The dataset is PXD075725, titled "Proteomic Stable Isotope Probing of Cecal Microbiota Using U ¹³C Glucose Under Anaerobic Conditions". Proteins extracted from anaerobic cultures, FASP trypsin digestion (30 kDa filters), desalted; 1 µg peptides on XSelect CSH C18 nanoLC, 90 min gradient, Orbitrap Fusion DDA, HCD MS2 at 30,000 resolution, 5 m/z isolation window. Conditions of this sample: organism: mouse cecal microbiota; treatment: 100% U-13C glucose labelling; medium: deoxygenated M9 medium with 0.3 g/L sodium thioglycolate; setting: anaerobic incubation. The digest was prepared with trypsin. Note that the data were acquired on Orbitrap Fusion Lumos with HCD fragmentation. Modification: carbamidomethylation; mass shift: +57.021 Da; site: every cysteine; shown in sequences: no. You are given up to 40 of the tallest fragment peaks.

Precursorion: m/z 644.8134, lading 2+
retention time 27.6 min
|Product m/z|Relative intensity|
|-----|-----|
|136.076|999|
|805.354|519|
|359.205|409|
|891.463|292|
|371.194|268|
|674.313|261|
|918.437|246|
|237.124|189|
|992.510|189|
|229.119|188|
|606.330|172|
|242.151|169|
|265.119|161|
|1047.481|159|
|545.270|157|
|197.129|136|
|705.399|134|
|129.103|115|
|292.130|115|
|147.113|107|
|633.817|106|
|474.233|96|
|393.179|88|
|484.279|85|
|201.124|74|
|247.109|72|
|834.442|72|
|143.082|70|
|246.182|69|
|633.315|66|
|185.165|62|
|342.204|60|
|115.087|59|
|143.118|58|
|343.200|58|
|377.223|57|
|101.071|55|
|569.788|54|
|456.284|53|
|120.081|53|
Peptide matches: {"AAVEIMEADPSR": "99%"}
Modifications: none
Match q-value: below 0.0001
Observed mass: 1287.612 Da
Order taken from the database: P10-R12
Fragment annotation:
a2 115.09
b2 143.08
b3 242.15
internal VEI 342.20
a4 343.20
y3 359.21
b4 371.19
a5 456.28
y4 474.23
b5 484.28
y5 545.27
y6 674.31
y7 805.35
y8 918.44
y9 1047.48